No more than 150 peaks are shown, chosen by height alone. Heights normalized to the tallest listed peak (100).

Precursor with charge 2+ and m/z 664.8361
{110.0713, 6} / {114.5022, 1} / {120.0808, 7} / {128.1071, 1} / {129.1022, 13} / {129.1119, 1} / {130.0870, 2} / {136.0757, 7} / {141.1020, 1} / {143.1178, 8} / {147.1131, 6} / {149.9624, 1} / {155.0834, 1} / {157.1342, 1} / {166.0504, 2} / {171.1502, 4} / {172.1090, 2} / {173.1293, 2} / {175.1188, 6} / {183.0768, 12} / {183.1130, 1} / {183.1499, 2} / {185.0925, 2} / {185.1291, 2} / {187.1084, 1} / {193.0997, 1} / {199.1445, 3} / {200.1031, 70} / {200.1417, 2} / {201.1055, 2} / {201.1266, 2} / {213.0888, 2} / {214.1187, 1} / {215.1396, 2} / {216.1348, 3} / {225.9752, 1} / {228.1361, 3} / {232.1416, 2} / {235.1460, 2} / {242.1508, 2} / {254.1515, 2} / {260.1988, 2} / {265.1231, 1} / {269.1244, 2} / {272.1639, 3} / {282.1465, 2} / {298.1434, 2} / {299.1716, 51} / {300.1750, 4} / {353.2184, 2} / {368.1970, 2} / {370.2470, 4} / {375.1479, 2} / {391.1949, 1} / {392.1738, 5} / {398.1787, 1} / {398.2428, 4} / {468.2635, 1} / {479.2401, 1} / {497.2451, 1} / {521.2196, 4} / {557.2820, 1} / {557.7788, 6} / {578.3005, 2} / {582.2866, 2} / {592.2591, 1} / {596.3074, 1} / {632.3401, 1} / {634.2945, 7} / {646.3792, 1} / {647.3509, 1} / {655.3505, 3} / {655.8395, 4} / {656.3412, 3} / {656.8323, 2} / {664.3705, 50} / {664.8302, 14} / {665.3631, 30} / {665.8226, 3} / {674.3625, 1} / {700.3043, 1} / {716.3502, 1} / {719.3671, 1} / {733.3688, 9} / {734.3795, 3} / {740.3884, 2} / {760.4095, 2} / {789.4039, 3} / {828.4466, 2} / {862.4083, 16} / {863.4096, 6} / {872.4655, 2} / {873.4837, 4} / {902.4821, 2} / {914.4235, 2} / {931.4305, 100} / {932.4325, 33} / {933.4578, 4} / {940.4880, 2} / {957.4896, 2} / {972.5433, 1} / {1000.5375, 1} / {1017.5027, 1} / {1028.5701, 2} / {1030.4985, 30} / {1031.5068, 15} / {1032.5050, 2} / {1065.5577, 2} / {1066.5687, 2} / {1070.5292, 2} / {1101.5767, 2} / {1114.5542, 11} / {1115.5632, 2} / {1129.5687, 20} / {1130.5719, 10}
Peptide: LAGGPADLC[+57.0215]GELR (confidence 99%)
Formula: C55H93N17O19S
Theoretical neutral mass: 1327.6554 Da
Explained intensity: 23%
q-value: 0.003
Neutral mass: 1327.658 Da
Residues whose order the peaks leave open: L1-A2, C9-L12
Fragment assignments: 299.1716 = b4; 1030.4985 = y9; 862.4083 = y7; 1031.5068 = y9+i; 664.8302 = precursor²⁺; 634.2945 = y5; 175.1188 = y1; 863.4096 = y7+i; 300.1750 = b4+i; 933.4578 = y8; 655.8395 = precursor-H2O²⁺; 656.3412 = precursor-H2O²⁺+i; 242.1508 = b3; 1032.5050 = y9+2i; 185.1291 = b2; 582.2866 = b7; 157.1342 = a2; 129.1119 = immonium R

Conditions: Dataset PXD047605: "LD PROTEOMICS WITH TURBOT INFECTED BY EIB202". The specimen is from Scophthalmus maximus. The sample was digested using trypsin. Note that the data were acquired on Q Exactive HF with HCD fragmentation.